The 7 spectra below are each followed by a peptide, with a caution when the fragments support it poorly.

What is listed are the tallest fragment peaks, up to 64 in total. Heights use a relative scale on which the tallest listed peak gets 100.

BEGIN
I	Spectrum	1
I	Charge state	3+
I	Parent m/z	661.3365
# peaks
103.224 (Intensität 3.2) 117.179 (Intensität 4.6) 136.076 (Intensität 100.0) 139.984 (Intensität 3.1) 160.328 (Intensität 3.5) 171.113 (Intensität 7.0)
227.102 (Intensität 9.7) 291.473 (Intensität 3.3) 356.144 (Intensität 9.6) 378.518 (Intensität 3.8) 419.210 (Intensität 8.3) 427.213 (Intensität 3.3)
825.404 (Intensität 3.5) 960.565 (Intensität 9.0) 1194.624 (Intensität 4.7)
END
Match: LGYPEEVYELLKEPM(ox)R - tentative, 60% or anything else - tentative, 40%
Observed mass: 1980.988 Da
Explained peaks:
y3: 419.210
y9: 1194.624
b2: 171.113
int. PE: 227.102
int. PEE: 356.144
Imm-Y: 136.076

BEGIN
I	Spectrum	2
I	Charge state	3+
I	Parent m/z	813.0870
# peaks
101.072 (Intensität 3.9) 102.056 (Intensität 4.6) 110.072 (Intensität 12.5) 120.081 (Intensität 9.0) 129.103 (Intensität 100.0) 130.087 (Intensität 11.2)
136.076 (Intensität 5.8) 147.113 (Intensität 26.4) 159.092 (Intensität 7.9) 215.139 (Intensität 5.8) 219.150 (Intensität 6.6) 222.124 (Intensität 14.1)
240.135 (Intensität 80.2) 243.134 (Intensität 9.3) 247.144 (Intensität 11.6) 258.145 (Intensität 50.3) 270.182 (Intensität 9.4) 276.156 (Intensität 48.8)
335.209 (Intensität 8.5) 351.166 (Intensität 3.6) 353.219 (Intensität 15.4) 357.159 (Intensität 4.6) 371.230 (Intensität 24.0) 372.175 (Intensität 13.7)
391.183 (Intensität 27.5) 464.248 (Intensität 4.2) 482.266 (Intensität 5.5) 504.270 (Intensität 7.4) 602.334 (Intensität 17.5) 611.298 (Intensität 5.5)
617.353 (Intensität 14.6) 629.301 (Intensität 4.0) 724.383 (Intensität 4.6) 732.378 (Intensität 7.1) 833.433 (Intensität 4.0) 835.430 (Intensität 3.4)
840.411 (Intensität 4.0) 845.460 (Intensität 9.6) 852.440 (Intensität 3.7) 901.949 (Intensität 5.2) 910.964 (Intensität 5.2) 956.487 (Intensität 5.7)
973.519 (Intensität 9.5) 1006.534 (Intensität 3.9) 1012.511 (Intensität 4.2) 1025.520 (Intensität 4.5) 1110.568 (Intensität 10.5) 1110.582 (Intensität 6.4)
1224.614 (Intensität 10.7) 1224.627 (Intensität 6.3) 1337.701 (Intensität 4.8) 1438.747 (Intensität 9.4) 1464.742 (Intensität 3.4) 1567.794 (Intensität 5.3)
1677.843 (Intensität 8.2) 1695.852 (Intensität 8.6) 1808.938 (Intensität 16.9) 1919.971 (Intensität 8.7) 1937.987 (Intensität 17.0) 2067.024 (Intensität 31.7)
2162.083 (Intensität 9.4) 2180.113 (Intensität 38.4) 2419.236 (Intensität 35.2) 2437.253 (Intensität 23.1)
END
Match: EKLEEIQETLNHQLDLIDEK - confident, 99%
Chemical formula: C105H173N27O39
Error: +0.3 ppm
Bond coverage: 18 of 19
Organism: Bacillus subtilis
Observed mass: 2436.239 Da
Explained peaks:
y1: 147.113
y2: 276.156
y3: 391.183
y4: 504.270
y5: 617.353
y6: 732.378
y7: 845.460
y8: 973.519
y9: 1110.582
y10: 1224.627
y11: 1337.701
y12: 1438.747
y13: 1567.794
y14: 1695.852
y15: 1808.938
y16: 1937.987
y17: 2067.024
y18: 2180.113
b2: 258.145
b3: 371.230
b12: 1464.742
b15²⁺: 910.964
b18: 2162.083
y1-H2O: 129.103
y1-NH3: 130.087
y8-NH3: 956.487
y14-H2O: 1677.843
y16-H2O: 1919.971
b2-H2O: 240.135
b3-H2O: 353.219
b4-H2O: 482.266
b5-H2O: 611.298
b6-H2O: 724.383
b7-H2O: 852.440
b15-H2O²⁺: 901.949
a1: 102.056
p: 2437.253
int. TL: 215.139
int. LE: 243.134
int. LEE: 372.175
Imm-Q: 101.072
Imm-H: 110.072

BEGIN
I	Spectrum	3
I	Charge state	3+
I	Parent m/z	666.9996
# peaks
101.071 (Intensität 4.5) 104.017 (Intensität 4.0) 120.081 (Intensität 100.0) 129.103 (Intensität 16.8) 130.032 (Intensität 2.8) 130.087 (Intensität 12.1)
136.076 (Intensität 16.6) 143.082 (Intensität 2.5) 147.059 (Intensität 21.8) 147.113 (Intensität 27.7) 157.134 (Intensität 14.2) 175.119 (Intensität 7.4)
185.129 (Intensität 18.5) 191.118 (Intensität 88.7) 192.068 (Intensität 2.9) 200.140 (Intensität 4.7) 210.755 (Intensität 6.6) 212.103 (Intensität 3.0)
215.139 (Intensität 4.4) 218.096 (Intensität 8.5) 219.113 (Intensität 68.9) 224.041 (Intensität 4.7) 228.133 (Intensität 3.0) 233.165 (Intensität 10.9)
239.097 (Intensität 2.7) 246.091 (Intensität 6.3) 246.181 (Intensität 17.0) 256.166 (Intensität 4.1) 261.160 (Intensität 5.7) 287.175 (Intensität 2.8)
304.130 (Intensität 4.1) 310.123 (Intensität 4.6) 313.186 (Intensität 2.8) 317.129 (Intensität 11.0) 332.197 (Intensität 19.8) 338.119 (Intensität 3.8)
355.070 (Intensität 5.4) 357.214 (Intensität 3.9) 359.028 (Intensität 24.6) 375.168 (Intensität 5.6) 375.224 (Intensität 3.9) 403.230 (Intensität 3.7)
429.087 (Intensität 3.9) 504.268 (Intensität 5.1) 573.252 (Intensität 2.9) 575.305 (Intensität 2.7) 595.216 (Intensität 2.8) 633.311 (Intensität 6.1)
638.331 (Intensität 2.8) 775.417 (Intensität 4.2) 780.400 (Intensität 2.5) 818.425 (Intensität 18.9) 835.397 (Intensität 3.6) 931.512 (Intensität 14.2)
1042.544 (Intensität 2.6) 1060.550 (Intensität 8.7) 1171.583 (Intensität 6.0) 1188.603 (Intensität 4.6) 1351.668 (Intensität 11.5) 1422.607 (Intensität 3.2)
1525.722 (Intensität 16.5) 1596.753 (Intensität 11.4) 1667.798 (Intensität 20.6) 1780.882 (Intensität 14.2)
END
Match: AFIAAC[+71.0371]YQELGKEEEVK - fairly confident, 90%
Organism: Bacillus subtilis
Observed mass: 1997.977 Da
Explained peaks:
y1: 147.113
y2: 246.181
y3: 375.224
y4: 504.268
y5: 633.311
y7: 818.425
y8: 931.512
y9: 1060.550
y10: 1188.603
y11: 1351.668
y12: 1525.722
y13: 1596.753
y14: 1667.798
y15: 1780.882
b2: 219.113
b3: 332.197
b4: 403.230
y1-H2O: 129.103
y1-NH3: 130.087
y3-H2O: 357.214
y9-H2O: 1042.544
y10-NH3: 1171.583
a2: 191.118
int. AA: 143.082
int. IA-CO: 157.134
int. IA: 185.129
int. AC[+71.0371]-CO: 218.096
int. FI-CO: 233.165
int. AC[+71.0371]: 246.091
int. IAA: 256.166
int. FI: 261.160
int. C[+71.0371]Y-CO: 310.123
int. AAC[+71.0371]: 317.129
int. C[+71.0371]Y: 338.119
int. C[+71.0371]YQE: 595.216
Imm-Q: 101.071
Imm-F: 120.081
Imm-Y: 136.076

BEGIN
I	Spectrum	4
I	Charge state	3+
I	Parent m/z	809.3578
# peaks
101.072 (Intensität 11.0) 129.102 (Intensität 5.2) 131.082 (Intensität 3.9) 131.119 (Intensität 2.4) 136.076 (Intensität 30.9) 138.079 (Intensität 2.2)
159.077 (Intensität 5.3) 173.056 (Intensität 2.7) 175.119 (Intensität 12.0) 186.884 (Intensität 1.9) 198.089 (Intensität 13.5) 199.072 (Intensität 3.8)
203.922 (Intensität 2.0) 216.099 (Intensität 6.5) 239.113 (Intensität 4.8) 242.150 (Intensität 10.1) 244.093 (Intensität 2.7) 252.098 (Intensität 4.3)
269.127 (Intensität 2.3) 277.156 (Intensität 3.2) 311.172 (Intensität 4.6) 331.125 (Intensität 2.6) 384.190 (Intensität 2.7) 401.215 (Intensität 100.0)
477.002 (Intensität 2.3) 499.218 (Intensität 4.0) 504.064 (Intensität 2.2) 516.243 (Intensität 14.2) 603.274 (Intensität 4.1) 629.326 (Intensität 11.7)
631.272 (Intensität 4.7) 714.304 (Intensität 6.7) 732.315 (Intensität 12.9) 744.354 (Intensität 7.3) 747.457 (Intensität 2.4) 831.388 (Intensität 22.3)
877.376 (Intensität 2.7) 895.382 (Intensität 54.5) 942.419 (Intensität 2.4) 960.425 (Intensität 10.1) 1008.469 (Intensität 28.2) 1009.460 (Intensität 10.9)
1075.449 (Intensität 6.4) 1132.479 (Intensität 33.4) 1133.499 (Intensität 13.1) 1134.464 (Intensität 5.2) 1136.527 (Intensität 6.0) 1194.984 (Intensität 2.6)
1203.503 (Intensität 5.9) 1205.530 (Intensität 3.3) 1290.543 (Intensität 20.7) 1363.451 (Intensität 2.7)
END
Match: KGDSQDTYLQSAGDESDLDPER - confident, 99%
Chemical formula: C98H152N28O44
Error: -0.1 ppm
Bond coverage: 15 of 21
Organism: Bacillus subtilis
Observed mass: 2425.052 Da
Explained peaks:
y1: 175.119
y3: 401.215
y5: 629.326
y6: 744.354
y7: 831.388
y8: 960.425
y9: 1075.449
y10: 1132.479
y11: 1203.503
y12: 1290.543
b5: 516.243
b6: 631.272
b7: 732.315
b8: 895.382
b9: 1008.469
b10: 1136.527
y3-NH3: 384.190
y8-H2O: 942.419
b5-NH3: 499.218
b7-H2O: 714.304
b8-H2O: 877.376
b11-H2O: 1205.530
b11-H2O²⁺: 603.274
int. SA-CO: 131.082
int. SA: 159.077
int. GD: 173.056
int. SQ-H2O: 198.089
int. SQ: 216.099
int. LQ: 242.150
int. QD: 244.093
int. YL: 277.156
int. DSQ: 331.125
Imm-Q: 101.072
Imm-Y: 136.076

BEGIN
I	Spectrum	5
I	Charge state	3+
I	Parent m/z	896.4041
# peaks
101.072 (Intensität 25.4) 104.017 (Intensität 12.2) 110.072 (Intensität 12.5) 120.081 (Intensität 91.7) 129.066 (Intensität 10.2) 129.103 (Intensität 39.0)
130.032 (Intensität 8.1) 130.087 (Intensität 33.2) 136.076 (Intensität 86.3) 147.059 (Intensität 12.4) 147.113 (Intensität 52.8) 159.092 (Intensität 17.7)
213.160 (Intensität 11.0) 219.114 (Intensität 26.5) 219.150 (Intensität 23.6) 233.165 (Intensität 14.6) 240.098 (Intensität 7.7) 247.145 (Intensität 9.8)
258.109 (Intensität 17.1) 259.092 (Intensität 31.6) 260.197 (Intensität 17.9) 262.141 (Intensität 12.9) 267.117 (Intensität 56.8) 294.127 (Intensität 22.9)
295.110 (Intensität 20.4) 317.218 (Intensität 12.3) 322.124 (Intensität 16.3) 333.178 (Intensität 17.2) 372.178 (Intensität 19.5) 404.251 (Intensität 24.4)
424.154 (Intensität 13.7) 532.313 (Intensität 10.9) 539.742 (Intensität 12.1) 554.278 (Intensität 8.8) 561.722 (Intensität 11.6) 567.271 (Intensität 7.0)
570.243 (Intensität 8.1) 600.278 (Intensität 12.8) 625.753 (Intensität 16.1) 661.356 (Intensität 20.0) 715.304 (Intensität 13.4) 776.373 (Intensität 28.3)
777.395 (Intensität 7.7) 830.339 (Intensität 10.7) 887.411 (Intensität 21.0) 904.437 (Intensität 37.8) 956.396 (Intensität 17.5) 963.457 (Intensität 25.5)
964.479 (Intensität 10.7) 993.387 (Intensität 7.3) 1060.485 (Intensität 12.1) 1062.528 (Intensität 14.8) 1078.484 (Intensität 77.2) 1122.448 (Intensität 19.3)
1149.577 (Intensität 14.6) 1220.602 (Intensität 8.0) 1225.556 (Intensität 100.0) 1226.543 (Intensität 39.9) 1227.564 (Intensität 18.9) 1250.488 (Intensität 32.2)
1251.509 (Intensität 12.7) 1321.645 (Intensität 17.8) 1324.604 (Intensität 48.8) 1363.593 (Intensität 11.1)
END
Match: YMEKYDYEQLVFC[+71.0371]QDEQSGLK - fairly confident, 90%
Organism: Bacillus subtilis
Observed mass: 2686.190 Da
Explained peaks:
y1: 147.113
y2: 260.197
y3: 317.218
y4: 404.251
y5: 532.313
y6: 661.356
y7: 776.373
y8: 904.437
y9: 1078.484
y9²⁺: 539.742
y10: 1225.556
y11: 1324.604
b2: 295.110
b3: 424.154
b5: 715.304
b6: 830.339
b7: 993.387
b8: 1122.448
b8²⁺: 561.722
b9: 1250.488
b9²⁺: 625.753
b10: 1363.593
y1-H2O: 129.103
y1-NH3: 130.087
y8-NH3: 887.411
y9-H2O: 1060.485
a2: 267.117
int. LV: 213.160
int. VF-CO: 219.150
int. EQ-H2O: 240.098
int. VF: 247.145
int. EQ: 258.109
int. FC[+71.0371]-CO: 294.127
int. FC[+71.0371]: 322.124
Imm-Q: 101.072
Imm-F: 120.081
Imm-Y: 136.076

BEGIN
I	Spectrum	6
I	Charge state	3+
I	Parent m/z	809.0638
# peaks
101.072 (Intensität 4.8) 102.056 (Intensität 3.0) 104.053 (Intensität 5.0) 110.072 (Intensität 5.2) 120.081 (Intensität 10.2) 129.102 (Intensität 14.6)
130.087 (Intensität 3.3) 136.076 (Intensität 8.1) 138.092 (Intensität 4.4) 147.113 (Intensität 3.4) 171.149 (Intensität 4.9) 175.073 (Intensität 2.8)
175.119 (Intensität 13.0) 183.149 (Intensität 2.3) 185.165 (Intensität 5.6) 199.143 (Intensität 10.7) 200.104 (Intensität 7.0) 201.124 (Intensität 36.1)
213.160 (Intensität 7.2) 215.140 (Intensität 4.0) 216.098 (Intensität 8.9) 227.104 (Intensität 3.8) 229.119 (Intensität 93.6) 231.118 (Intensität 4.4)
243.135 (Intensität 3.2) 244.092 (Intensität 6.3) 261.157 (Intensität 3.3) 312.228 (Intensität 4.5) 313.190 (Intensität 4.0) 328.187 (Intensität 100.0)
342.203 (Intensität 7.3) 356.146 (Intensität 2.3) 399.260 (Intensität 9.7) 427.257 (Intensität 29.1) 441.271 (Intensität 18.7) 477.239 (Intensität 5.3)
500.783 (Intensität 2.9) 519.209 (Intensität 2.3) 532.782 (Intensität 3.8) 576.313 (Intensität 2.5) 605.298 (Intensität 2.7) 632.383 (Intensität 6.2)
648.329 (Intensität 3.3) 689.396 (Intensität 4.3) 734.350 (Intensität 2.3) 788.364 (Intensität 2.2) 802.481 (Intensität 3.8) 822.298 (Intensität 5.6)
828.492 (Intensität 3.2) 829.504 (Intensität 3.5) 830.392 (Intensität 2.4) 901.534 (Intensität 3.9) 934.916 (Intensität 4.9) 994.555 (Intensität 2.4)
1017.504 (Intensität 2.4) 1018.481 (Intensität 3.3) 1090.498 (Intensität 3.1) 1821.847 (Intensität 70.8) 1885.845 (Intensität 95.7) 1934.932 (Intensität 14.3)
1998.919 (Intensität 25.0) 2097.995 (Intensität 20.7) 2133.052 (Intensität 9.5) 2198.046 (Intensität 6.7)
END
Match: VEVVIPEEYMGDIM(ox)GDITSRR - leaning, 80% or VEVVIPEEYM(ox)GDIMGDITSRR - doubtful, 5%
Localization is not certain.
Organism: Bacillus subtilis
Observed mass: 2424.170 Da
Explained peaks under the best match:
y1: 175.119
y5: 632.383
y9²⁺: 532.782
y16: 1885.845
y17: 1998.919
y18: 2097.995
b2: 229.119
b3: 328.187
b4: 427.257
y9-CH4SO²⁺: 500.783
y16-CH4SO: 1821.847
y16-NH3²⁺: 934.916
y17-CH4SO: 1934.932
a2: 201.124
a4: 399.260
int. VV-CO: 171.149
int. VI-CO: 185.165
int. VV: 199.143
int. VI: 213.160
int. IT: 215.140
int. PE: 227.104
int. VVI: 312.228
int. PEE: 356.146
int. EVVI: 441.271
int. PEEY: 519.209
Imm-E: 102.056
Imm-M: 104.053
Imm-Y: 136.076

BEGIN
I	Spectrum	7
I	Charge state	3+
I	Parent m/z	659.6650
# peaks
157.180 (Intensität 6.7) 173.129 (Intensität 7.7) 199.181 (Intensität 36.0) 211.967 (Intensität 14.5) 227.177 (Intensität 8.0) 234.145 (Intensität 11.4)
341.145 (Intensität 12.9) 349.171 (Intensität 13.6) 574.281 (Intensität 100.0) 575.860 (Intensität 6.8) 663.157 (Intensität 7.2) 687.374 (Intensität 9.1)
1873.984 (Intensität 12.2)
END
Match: LLDGNYPDTTSLIPQDSK - fairly confident, 90%
Chemical formula: C86H137N21O32
Error: -0.3 ppm
Bond coverage: 5 of 17
Organism: Bacillus subtilis
Observed mass: 1975.973 Da
Explained peaks:
y2: 234.145
y3: 349.171
y5: 574.281
y6: 687.374
b2: 227.177
a2: 199.181
int. PQD: 341.145

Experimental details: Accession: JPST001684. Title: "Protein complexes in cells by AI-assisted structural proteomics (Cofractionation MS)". Biological source: Bacillus subtilis subsp. subtilis str. 168. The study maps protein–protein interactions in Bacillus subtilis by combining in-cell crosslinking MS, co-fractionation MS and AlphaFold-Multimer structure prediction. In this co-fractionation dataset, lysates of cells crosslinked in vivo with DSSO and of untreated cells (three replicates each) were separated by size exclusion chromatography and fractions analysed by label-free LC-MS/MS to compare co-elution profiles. Digestion of the proteins employed trypsin. The mass spectrometer was Q Exactive.